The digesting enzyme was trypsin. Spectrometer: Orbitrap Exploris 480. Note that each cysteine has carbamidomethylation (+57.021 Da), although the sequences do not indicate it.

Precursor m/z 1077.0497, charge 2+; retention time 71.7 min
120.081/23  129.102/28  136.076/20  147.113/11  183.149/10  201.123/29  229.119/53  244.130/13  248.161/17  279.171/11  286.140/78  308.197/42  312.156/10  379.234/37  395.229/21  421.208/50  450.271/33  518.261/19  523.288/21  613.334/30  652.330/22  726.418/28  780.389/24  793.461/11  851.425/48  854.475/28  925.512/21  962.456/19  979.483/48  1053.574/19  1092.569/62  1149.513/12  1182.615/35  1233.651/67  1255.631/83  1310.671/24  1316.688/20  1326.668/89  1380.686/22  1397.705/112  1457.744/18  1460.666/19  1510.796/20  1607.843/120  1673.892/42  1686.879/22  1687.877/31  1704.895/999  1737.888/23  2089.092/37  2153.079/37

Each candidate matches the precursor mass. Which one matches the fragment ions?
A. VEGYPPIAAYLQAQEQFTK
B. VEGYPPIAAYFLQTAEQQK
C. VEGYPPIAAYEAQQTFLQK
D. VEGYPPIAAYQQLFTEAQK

It's A: VEGYPPIAAYLQAQEQFTK. Match counts for b and y ions: 17 for A, 10 for B, 10 for C and 10 for D.

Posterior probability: 99%
Fragment matches: 120.08 (imm F), 129.10 (y1-H2O), 136.08 (imm Y), 147.11 (y1), 201.12 (a2), 229.12 (b2), 248.16 (y2), 286.14 (b3), 308.20 (internal PPI), 379.23 (internal PPIA), 395.23 (y3), 450.27 (internal PPIAA), 523.29 (y4), 613.33 (internal PPIAAY), 652.33 (y5), 780.39 (y6), 851.43 (y7), 962.46 (y8-NH3), 979.48 (y8), 1092.57 (y9), 1255.63 (y10), 1326.67 (y11), 1380.69 (y12-NH3), 1397.71 (y12), 1510.80 (y13), 1607.84 (y14), 1686.88 (y15-H2O), 1687.88 (y15-NH3), 1704.90 (y15), 2153.08 (prec)